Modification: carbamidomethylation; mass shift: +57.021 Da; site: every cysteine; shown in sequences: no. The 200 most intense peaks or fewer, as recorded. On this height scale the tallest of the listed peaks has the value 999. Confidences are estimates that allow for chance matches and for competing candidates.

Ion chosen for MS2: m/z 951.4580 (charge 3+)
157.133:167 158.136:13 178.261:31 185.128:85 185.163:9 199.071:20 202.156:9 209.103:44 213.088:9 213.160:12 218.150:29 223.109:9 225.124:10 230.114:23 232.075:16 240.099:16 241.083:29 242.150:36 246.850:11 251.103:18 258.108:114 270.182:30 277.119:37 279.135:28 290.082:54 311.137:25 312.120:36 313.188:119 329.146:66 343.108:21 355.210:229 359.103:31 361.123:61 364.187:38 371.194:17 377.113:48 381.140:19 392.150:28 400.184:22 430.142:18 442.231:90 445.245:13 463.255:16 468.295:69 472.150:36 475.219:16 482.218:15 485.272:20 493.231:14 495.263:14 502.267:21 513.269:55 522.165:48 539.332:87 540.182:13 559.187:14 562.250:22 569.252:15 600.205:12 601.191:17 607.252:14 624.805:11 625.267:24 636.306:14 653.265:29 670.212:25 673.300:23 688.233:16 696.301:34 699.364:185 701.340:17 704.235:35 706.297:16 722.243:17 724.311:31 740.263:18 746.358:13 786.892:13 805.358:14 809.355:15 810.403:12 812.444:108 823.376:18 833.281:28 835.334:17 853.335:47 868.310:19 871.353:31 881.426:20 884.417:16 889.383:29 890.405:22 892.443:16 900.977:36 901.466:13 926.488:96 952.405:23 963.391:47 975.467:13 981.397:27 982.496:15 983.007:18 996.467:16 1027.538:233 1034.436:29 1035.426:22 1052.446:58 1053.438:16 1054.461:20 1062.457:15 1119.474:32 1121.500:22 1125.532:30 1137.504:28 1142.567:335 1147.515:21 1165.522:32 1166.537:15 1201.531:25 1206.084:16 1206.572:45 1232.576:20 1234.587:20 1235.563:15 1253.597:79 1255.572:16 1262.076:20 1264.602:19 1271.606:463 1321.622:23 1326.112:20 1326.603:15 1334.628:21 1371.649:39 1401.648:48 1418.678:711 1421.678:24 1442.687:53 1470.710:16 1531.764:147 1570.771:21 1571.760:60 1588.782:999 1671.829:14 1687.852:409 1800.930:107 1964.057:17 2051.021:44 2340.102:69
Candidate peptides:
  ALQEACESYLVGLFEDTNLCAIHAK, 99%
Modified residues: only the fixed ones
Molecular formula: C124H194N32O41S2
Calculated mass: 2851.3521 Da
Precursor error: +0.0 ppm
Share of listed intensity explained: 78%
Bond coverage: 22 of 24
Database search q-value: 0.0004
Protein match: Histone H3 (H3f4, A0A8I4SYN6)
Location: 92-116
Organism: Mus musculus
Specificity: one end was not made by the enzyme
Residues the ladder does not order: A1-L2, A24-K25
What each peak is: a(2) (157.133); a(2) isotope (158.136); b(2) (185.128); HA internal (209.103); LV internal (213.160); y(2) (218.150); SY-CO internal (223.109); QE-CO internal (230.114); AC internal (232.075); QE-H2O internal (240.099); LQ internal (242.150); SY internal (251.103); QE internal (258.108); LVG internal (270.182); FE internal (277.119); CE internal (290.082); QEA-H2O internal (311.137); b(3) (313.188); QEA internal (329.146); y(3) (355.210); CES-H2O internal (359.103); SYL internal (364.187); LQE internal (371.194); CES internal (377.113); FED internal (392.150); b(4) (442.231); SYLV internal (463.255); y(4) (468.295); CAIH internal (482.218); a(5) (485.272); ESYL internal (493.231); b(5)-H2O (495.263); b(5) (513.269); y(5) (539.332); y(11)²⁺ (636.306); b(6) (673.300); y(6) (699.364); y(7) (812.444); b(8) (889.383); y(16)²⁺ (900.977); y(8) (926.488); y(17)²⁺ (982.496); y(9) (1027.538); b(9)-H2O (1034.436); b(9) (1052.446); y(10)-NH3 (1125.532); y(10) (1142.567); b(10)-H2O (1147.515); b(10) (1165.522); y(21)²⁺ (1206.084); y(11)-H2O (1253.597); y(22)-NH3²⁺ (1262.076); b(11) (1264.602); y(11) (1271.606); b(12) (1321.622); y(23)-NH3²⁺ (1326.112); y(23)-NH3²⁺ isotope (1326.603); y(23)²⁺ (1334.628); y(12)-NH3 (1401.648); y(12) (1418.678); y(13) (1531.764); y(14)-H2O (1570.771); y(14)-NH3 (1571.760); y(14) (1588.782); y(15) (1687.852); y(16) (1800.930); y(18) (2051.021); y(20) (2340.102)

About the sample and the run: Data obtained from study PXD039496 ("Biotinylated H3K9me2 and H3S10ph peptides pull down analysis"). Material from Mus musculus was analysed. Mouse spermatogonial stem cells were differentiated in vitro for 48 h by co-culture with testicular somatic cells, and lysates were used for pull-down with biotinylated histone H3 peptides. Unmodified H3, H3K9me2 and H3S10ph peptide baits (three replicates each) were compared to identify modification-specific binding proteins. Sample conditions: strain: EGFP-SSC cell line; material: spermatogonial stem cell lysate; treatment: H3S10ph peptide bait; time: 48 h differentiation co-culture; extract: biotin-streptavidin peptide pull-down, on-bead digest. Protease: trypsin. MS/MS acquired on Orbitrap Fusion Lumos. Peaks come from MaxQuant's processed lists, in which most multiply charged fragments are given as 1+.